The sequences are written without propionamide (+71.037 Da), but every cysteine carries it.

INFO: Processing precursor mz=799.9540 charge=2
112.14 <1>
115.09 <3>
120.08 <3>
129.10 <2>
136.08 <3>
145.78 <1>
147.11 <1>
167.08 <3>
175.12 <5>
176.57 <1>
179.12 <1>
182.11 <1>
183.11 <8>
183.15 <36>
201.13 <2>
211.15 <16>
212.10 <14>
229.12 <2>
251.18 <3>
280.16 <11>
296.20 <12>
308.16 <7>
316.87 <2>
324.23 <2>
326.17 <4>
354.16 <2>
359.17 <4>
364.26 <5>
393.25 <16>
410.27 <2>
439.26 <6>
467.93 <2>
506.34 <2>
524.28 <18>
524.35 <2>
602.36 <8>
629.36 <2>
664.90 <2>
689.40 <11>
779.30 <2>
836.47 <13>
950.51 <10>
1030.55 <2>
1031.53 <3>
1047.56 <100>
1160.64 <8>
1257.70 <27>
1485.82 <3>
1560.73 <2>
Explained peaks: [(175.12, "y1 +R"), (602.36, "y5"), (689.40, "y6 +S"), (836.47, "y7 +F"), (950.51, "y8 +N"), (1047.56, "y9 +P"), (524.28, "y9^2"), (1160.64, "y10 +L"), (1257.70, "y11 +P"), (1485.82, "y13 +S(fo)L"), (229.12, "b2 +IS(fo)"), (439.26, "b4 +LP"), (201.13, "a2"), (183.15, "int LP-CO"), (211.15, "int LP"), (212.10, "int PN"), (308.16, "int S(fo)LP-H2O"), (324.23, "int LPL"), (326.17, "int S(fo)LP"), (359.17, "int PNF"), (120.08, "imm F")]
Assignment: IS(fo)LPLPNFSSLNLR
How sure: 0.40
Runners-up: (fo)-ISLPLPNFSSLNLR - 0.35

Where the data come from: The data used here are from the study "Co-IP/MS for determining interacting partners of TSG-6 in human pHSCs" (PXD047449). Sample from Homo sapiens. The protease here was trypsin. Spectra were recorded on Orbitrap Fusion using HCD fragmentation.